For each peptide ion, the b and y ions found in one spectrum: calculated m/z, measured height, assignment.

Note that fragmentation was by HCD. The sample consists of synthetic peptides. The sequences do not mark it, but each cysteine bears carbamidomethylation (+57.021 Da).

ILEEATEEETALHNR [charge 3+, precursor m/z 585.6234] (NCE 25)
175.12 2 y(1)
227.18 21 b(2)
270.16 1 y(4)^2
289.16 3 y(2)
356.22 4 b(3)
426.22 7 y(3)
485.24 3 y(8)^2
539.30 4 y(4)
549.76 4 y(9)^2
600.29 13 y(10)^2
610.34 3 y(5)
635.80 16 y(11)^2
700.33 22 y(12)^2
711.39 4 y(6)
764.85 100 y(13)^2
821.39 32 y(14)^2
840.43 3 y(7)
969.47 4 y(8)
1098.52 3 y(9)
1199.57 2 y(10)

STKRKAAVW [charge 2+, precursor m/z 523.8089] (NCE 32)
159.09 12 Imm-W
205.10 37 y(1)
304.17 12 y(2)
372.23 9 b(7)^2
421.76 100 b(8)^2
429.77 7 y(7)^2
601.38 5 b(5)
672.42 6 b(6)
730.44 5 y(6)
743.45 20 b(7)
842.52 30 b(8)
858.53 5 y(7)

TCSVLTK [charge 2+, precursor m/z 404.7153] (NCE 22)
147.11 31 y(1)
248.16 12 y(2)
262.09 34 b(2)
349.12 3 b(3)
354.19 19 y(6)^2
361.24 10 y(3)
448.19 2 b(4)
460.31 6 y(4)
547.34 100 y(5)
561.27 1 b(5)
662.32 1 b(6)
707.38 32 y(6)

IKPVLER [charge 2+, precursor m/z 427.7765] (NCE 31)
175.12 7 y(1)
242.19 6 b(2)
304.16 1 y(2)
307.19 17 y(5)^2
371.23 4 y(6)^2
417.25 7 y(3)
516.31 5 y(4)
613.37 100 y(5)
741.46 1 y(6)